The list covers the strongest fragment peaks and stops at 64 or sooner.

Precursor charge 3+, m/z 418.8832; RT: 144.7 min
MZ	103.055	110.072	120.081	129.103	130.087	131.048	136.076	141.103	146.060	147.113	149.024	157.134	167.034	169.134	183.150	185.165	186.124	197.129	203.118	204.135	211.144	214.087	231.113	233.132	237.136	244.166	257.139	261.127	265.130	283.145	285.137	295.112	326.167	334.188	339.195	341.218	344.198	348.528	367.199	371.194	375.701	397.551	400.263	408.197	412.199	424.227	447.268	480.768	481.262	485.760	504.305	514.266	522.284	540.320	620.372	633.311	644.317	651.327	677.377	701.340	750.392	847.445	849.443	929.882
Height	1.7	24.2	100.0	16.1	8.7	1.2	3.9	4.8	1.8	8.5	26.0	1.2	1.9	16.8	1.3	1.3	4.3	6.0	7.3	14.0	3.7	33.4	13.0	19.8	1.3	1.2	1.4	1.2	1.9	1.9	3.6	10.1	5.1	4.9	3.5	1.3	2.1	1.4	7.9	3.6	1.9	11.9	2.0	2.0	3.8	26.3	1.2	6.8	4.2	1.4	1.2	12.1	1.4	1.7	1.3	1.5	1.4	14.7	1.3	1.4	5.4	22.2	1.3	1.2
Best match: FM(+15.99)LPVHFYGK
Match probability: 99%
Other possibilities: none close
Mods: oxidation on M2 | Formula: C62H87N13O13S | Monoisotopic mass: 1253.6267 Da | Precursor error: +0.9 ppm | Share of listed intensity explained: 78% | Cleavages seen: 8 of 9 | Order not fixed by the main ion series: F1-M2
Peak assignments: 110.072 -> imm H, 120.081 -> imm F, 129.103 -> y1-H2O, 130.087 -> y1-NH3, 136.076 -> imm Y, 147.113 -> y1, 169.134 -> internal-PV-CO, 183.150 -> internal-LP-CO, 186.124 -> y2-H2O, 197.129 -> internal-PV, 204.135 -> y2, 211.144 -> internal-LP, 231.113 -> b2-CH4SO, 233.132 -> internal-M(+15.99)L-CO, 237.136 -> internal-VH, 257.139 -> internal-HF-CO, 261.127 -> internal-M(+15.99)L, 285.137 -> internal-HF, 295.112 -> b2, 326.167 -> y5++, 334.188 -> internal-PVH, 344.198 -> b3-CH4SO, 367.199 -> y3, 371.194 -> b6++, 375.701 -> y6++, 397.551 -> precursor-CH4SO+++, 408.197 -> b3, 424.227 -> y7++, 480.768 -> y8++, 514.266 -> y4, 540.320 -> b5-CH4SO, 644.317 -> internal-PVHFY, 651.327 -> y5, 677.377 -> b6-CH4SO, 701.340 -> internal-PVHFYG, 750.392 -> y6, 847.445 -> y7

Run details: The sample was obtained from Homo sapiens. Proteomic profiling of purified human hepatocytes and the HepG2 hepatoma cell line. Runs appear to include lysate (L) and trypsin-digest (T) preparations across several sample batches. The sample: method: Q Exactive, LC-MS/MS. Method used for fragmentation: HCD.